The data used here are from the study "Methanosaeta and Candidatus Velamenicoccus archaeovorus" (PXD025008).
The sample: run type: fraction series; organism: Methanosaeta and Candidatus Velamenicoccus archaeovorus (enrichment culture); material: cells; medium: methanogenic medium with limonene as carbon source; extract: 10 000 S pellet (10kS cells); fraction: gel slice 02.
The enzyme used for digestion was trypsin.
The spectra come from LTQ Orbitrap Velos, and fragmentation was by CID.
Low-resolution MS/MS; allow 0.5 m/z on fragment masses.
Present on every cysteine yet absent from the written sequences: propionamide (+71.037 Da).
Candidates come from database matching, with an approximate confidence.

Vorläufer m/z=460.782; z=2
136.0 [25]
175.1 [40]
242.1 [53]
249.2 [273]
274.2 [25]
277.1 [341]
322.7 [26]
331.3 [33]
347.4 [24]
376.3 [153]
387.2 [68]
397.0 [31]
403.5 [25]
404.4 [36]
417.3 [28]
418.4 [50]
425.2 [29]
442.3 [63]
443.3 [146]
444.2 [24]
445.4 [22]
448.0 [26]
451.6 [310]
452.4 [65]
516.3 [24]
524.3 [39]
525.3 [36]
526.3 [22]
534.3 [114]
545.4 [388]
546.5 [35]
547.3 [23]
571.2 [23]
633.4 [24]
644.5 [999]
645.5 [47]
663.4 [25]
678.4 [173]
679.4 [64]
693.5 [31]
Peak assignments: 175.1 y1+; 274.2 y2+; 545.4 y5+; 644.5 y6+; 322.7 y6++; 277.1 b2+; 376.3 b3+; 249.2 a2+; 451.6 precursor-H2O++; 136.0 imm Y; 645.5 y6+ iso1
Leading candidate: IYVIGTVR, almost certain, 99%
Modified residues: none
Chemical formula: C43H73N11O11
Share of listed intensity explained: 66%
Backbone bonds with an ion: 4 of 7
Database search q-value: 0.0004